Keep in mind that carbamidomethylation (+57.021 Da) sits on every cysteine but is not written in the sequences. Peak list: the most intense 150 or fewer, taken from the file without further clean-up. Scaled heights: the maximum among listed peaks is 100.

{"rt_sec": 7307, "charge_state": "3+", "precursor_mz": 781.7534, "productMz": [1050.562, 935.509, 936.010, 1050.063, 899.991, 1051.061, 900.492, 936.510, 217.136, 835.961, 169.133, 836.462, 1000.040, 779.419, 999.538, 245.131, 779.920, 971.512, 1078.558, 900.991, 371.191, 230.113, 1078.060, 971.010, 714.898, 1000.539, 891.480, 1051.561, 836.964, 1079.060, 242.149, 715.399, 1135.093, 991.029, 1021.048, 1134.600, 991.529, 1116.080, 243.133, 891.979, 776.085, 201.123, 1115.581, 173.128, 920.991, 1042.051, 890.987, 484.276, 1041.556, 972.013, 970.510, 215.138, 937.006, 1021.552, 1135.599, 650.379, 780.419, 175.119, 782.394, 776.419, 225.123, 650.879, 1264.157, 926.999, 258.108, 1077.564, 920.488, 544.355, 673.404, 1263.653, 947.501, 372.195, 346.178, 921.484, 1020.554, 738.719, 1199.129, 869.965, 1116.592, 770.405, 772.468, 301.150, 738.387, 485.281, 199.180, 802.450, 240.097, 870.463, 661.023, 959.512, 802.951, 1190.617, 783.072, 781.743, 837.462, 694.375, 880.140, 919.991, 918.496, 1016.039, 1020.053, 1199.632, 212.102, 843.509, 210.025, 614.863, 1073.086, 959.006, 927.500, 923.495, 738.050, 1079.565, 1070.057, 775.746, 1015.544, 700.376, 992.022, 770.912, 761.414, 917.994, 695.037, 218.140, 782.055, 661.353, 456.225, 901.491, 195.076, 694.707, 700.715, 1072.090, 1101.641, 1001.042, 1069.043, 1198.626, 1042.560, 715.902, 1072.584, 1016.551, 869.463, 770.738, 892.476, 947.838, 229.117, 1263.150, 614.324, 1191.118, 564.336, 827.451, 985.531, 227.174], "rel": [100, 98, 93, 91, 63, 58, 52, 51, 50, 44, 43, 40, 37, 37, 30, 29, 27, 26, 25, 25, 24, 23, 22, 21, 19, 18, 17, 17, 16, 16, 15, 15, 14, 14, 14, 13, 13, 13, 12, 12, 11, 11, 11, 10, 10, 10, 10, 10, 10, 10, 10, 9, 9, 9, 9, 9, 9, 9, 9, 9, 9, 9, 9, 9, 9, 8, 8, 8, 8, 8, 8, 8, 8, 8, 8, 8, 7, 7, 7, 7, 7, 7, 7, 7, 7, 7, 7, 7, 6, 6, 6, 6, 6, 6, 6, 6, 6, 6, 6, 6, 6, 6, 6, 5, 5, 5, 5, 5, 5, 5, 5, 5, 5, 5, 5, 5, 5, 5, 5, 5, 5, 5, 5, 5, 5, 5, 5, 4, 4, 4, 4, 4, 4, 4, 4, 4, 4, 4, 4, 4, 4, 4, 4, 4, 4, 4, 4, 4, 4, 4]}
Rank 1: LMTQAQLEEATRQAVEAAKVR (prob. 99%)
PTMs: none | Molecular formula: C98H171N31O33S | Calculated monoisotopic mass: 2342.2376 Da | Mass error: +0.3 ppm | Intensity explained: 69% | Bonds covered: 16 of 20 | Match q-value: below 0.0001 | Neutral mass: 2342.238 Da
Identified fragments: 1050.56 y19 2+ isotope | 935.51 y17 2+ | 936.01 y17 2+ isotope | 1050.06 y19 2+ | 899.99 y16 2+ | 1051.06 y19 2+ 2nd isotope | 900.49 y16 2+ isotope | 936.51 y17 2+ 2nd isotope | 217.14 a2 | 835.96 y15 2+ | 836.46 y15 2+ isotope | 1000.04 y18 2+ isotope | 779.42 y14 2+ | 999.54 y18 2+ | 245.13 b2 | 779.92 y14 2+ isotope | 900.99 y16 2+ 2nd isotope | 371.19 QLE internal | 230.11 TQ internal | 714.90 y13 2+ | 1000.54 y18 2+ 2nd isotope | 891.48 y16-NH3 2+ | 1051.56 y19 2+ 3rd isotope | 836.96 y15 2+ 2nd isotope | 242.15 QL internal | 715.40 y13 2+ isotope | 991.03 y18-NH3 2+ | 991.53 y18-NH3 2+ isotope | 1116.08 y20 2+ isotope | 243.13 LE internal | 891.98 y16-NH3 2+ isotope | 776.09 precursor-H2O 3+ isotope | 201.12 VE-CO internal | 1115.58 y20 2+ | 1042.05 y19-NH3 2+ isotope | 890.99 y16-H2O 2+ | 1041.56 y19-NH3 2+ | 215.14 LE-CO internal | 937.01 y17 2+ 3rd isotope | 650.38 y12 2+ | 780.42 y14 2+ 2nd isotope | 175.12 y1 | 776.42 precursor-H2O 3+ 2nd isotope | 225.12 LE-H2O internal | 650.88 y12 2+ isotope | 927.00 y17-NH3 2+ | 544.36 y5 | 673.40 y6 | 372.20 QLE internal isotope | 346.18 b3 | 772.47 y7 | 301.15 TQA internal | 837.46 y15 2+ 3rd isotope | 212.10 TQ-H2O internal | 843.51 y8 | 614.86 y11 2+ | 927.50 y17-NH3 2+ isotope | 775.75 precursor-H2O 3+ | 700.38 y19 3+ | 992.02 y18-NH3 2+ 2nd isotope | 218.14 a2 isotope | 456.23 b4-H2O | 901.49 y16 2+ 3rd isotope | 700.72 y19 3+ isotope | 1001.04 y18 2+ 3rd isotope | 1042.56 y19-NH3 2+ 2nd isotope | 715.90 y13 2+ 2nd isotope | 892.48 y16-NH3 2+ 2nd isotope | 229.12 VE internal | 564.34 y10 2+ | 827.45 y15-NH3 2+

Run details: Species in the dataset: Homo sapiens and Mus musculus. The digest was prepared with trypsin. The instrument used was Q Exactive.